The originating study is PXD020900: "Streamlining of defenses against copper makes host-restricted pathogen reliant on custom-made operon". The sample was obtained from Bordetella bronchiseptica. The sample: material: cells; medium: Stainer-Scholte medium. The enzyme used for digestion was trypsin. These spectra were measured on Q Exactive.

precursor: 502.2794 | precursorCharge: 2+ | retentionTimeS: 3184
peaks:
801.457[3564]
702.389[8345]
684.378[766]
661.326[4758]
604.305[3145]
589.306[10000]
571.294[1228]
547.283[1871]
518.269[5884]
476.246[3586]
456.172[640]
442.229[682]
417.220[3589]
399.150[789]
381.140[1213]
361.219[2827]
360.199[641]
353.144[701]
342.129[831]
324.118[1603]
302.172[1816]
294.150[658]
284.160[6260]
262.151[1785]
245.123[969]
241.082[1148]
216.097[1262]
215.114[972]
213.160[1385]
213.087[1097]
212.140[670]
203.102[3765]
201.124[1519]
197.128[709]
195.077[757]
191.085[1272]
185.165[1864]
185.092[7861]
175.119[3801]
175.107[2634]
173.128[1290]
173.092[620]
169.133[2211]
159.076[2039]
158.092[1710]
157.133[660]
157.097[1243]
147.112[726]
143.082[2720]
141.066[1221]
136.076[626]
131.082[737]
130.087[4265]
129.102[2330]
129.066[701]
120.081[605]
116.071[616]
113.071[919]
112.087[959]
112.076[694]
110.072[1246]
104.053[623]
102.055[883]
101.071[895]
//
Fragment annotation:
int GA-CO	101.071
imm(R-NH3)	112.087
int GA	129.066
int TG-CO	131.082
int TG-H2O	141.066
y1-NH3	158.092
int TG	159.076
int AT	173.092
int TV-CO	173.128
a2	175.107
y1	175.119
b2-H2O	185.092
int VL-CO	185.165
int TV	201.124
b2	203.102
int VL	213.160
y2-NH3	215.114
int TGG	216.097
b3-H2O	284.160
b3	302.172
y4	360.199
y5	417.220
y6	518.269
y7-H2O	571.294
y7	589.306
y8-H2O	684.378
y8	702.389
y9	801.457
Candidate: TTVLATGGAGR - 0.99
PTMs: none
Theoretical neutral mass: 1002.5458 Da
Precursor mass error: -1.6 ppm
Share of listed intensity explained: 60%
Bond coverage: 7 of 10
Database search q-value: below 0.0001
Source protein: Succinate dehydrogenase flavoprotein subunit (sdhA, A0ABR4RIV5)
Stretches of unproven order: G8-G10